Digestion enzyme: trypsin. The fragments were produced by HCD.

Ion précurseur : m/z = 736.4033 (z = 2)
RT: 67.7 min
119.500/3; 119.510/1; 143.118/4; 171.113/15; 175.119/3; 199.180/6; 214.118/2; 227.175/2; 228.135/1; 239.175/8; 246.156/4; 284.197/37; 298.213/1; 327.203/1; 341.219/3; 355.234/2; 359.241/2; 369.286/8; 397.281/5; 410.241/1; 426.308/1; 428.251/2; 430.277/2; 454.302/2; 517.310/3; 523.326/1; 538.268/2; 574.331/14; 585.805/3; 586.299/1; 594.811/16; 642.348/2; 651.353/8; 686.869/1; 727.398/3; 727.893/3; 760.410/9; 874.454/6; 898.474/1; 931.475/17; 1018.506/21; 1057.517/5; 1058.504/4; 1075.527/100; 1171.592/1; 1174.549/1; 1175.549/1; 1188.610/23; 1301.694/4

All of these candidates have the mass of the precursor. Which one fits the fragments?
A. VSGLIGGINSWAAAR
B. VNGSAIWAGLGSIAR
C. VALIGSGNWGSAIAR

Candidate C, VALIGSGNWGSAIAR.

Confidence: secure, 99%
Assignments: 175.119 (y1) | 246.156 (y2) | 359.241 (y3) | 430.277 (y4) | 517.310 (y5) | 574.331 (y6) | 760.410 (y7) | 874.454 (y8) | 931.475 (y9) | 1018.506 (y10) | 1075.527 (y11) | 538.268 (y11 2+) | 1188.610 (y12) | 594.811 (y12 2+) | 1301.694 (y13) | 651.353 (y13 2+) | 686.869 (y14 2+) | 171.113 (b2) | 284.197 (b3) | 397.281 (b4) | 454.302 (b5) | 898.474 (b9) | 1057.517 (y11-H2O) | 1058.504 (y11-NH3) | 1171.592 (y12-NH3) | 585.805 (y12-H2O 2+) | 586.299 (y12-NH3 2+) | 642.348 (y13-H2O 2+) | 523.326 (b6-H2O) | 143.118 (a2) | 369.286 (a4) | 426.308 (a5) | 727.398 (prec-H2O 2+) | 727.893 (prec-NH3 2+) | 199.180 (int. LI-CO) | 227.175 (int. LI) | 298.213 (int. ALI) | 355.234 (int. ALIG)